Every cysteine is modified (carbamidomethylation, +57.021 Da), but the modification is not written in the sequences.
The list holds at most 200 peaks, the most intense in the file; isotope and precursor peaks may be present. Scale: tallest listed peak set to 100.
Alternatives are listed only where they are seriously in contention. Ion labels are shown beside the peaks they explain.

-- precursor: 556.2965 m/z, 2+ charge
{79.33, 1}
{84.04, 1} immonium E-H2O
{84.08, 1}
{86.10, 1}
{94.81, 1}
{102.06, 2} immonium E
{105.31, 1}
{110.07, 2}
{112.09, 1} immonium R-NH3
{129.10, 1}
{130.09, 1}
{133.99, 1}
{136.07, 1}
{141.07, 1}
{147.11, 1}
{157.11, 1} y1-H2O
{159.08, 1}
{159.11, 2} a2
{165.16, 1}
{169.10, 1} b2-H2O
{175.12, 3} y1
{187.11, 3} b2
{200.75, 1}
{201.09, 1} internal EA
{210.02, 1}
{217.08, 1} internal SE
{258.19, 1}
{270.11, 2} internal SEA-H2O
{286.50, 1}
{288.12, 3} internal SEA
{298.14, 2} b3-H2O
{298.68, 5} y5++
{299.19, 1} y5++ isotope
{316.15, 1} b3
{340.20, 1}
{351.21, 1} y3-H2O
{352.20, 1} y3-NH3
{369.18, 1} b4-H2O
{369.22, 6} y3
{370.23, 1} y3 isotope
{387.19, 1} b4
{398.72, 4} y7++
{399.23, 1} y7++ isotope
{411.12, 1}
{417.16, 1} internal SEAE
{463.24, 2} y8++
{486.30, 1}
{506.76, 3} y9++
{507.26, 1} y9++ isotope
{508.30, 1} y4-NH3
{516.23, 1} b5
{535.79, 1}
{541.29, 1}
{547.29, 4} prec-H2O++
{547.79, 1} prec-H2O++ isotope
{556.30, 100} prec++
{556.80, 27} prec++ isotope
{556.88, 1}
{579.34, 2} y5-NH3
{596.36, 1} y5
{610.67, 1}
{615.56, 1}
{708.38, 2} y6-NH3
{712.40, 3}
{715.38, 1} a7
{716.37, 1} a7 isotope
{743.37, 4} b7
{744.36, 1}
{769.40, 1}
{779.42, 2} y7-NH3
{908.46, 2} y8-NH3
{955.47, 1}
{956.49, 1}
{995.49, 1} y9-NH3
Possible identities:
#1 VSEAEARPPR | 99%
Formula: C46H78N16O16
Monoisotopic mass: 1110.5782 Da
Bond coverage: 7 of 9
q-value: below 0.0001
Neutral mass: 1110.578 Da
Order taken from the database: A6-R7

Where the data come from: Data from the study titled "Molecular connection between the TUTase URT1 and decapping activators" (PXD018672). The biological material was derived from Arabidopsis thaliana. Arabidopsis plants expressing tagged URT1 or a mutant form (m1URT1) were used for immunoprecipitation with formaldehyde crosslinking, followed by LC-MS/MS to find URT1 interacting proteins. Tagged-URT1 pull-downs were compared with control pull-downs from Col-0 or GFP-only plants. Enzymatic digestion was performed using trypsin.